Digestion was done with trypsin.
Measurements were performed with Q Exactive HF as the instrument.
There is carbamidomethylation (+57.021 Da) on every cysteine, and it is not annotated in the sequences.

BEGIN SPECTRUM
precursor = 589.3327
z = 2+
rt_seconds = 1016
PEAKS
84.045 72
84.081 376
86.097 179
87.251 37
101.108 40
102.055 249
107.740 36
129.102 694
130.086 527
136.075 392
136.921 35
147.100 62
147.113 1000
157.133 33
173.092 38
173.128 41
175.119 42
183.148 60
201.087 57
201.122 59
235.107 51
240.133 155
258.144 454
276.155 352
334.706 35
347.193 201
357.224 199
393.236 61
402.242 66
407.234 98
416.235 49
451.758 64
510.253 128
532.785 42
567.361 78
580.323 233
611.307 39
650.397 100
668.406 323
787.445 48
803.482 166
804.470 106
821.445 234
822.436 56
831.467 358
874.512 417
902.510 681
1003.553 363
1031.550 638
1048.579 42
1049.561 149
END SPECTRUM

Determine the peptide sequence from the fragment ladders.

Precursor record: m/z 589.3327 | charge 2+ | neutral mass 1176.651 Da.

y ladder, starting at 19.018 for water plus a proton, read from the C-terminus:
y1 147.113: +128.095 = K
y2 276.155: +129.042 = E
y3 347.193: +71.038 = A
y4 510.253: +163.060 = Y
y5 611.307: +101.054 = T
y7 821.445: +210.138 = a gap consistent with L/I + P
MH+ exceeds the last y ion by 356.21, corresponding to an unread stretch

b ladder, starting at 1.007 for a proton, read from the N-terminus:
b2 201.122: +200.115 = a gap consistent with L/I + S, or T + V
b3 357.224: +156.102 = R
b5 567.361: +210.137 = a gap consistent with L/I + P
b6 668.406: +101.045 = T
b7 831.467: +163.061 = Y
b8 902.510: +71.043 = A
b9 1031.550: +129.040 = E
Last b ion to MH+ minus water: 128.10 = K

Together the steps give {200.115}R{210.137}TYAEK, with each open stretch written as its mass.

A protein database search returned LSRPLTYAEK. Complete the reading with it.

LS accounts for the 200.115 gap (calc. 200.116).
PL accounts for the 210.137 gap (calc. 210.137).
The whole peptide comes to 1176.650 Da, against 1176.651 measured.

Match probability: 0.99
Interpreted peaks:
imm(E-H2O): 84.05
imm(K-NH3): 84.08
imm(L/I): 86.10
imm(K): 101.11
imm(E): 102.06
y1-H2O: 129.10
y1-NH3: 130.09
imm(Y): 136.08
y1: 147.11
AE-CO internal: 173.09
a2: 173.13
AE internal: 201.09
b2: 201.12
YA internal: 235.11
y2-H2O: 258.14
y2: 276.16
b6 2+: 334.71
y3: 347.19
b3: 357.22
b7-H2O 2+: 407.23
b7 2+: 416.24
b8 2+: 451.76
y4: 510.25
y9 2+: 532.79
b5: 567.36
precursor-H2O 2+: 580.32
y5: 611.31
b6-H2O: 650.40
b6: 668.41
y7: 821.45
b7: 831.47
a8: 874.51
b8: 902.51
a9: 1003.55
b9: 1031.55